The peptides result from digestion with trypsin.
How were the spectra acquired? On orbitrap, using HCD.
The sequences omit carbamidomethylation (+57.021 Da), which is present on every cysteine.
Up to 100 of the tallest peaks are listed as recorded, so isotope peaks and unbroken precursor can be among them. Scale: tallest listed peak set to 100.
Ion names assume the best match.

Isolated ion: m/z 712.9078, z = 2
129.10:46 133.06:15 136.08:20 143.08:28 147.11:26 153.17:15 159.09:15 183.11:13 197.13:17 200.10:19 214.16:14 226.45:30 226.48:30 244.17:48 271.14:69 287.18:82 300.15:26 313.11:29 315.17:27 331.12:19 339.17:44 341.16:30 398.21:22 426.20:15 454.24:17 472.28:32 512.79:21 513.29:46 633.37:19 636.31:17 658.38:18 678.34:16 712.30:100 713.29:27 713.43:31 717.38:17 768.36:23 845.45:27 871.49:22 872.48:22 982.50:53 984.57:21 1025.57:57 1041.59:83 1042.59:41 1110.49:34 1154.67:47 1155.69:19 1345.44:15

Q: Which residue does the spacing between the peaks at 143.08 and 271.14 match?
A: The observed gap, 128.06, agrees with the residue mass of glutamine (Q), 128.06.

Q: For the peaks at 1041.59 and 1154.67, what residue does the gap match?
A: The gap comes to 113.08. The residue that fits is leucine or isoleucine (L/I), residue mass 113.08.

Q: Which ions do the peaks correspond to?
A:
y1-18	129.10
b2	143.08
y1	147.11
y2	244.17
b3	271.14
y4	472.28
y8	871.49
y9	984.57
y10	1041.59
y10 iso1	1042.59
y11	1154.67

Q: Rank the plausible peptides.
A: {"AAQLGLNTAIVEPK": "99%"}
Likely co-fragmented peptide: DGTGITLNEALHAN, 2+, precursor 713.35. Ions: y1 133.06, b4 331.12, y3 341.16, y4 454.24, y7 768.36, y9 982.50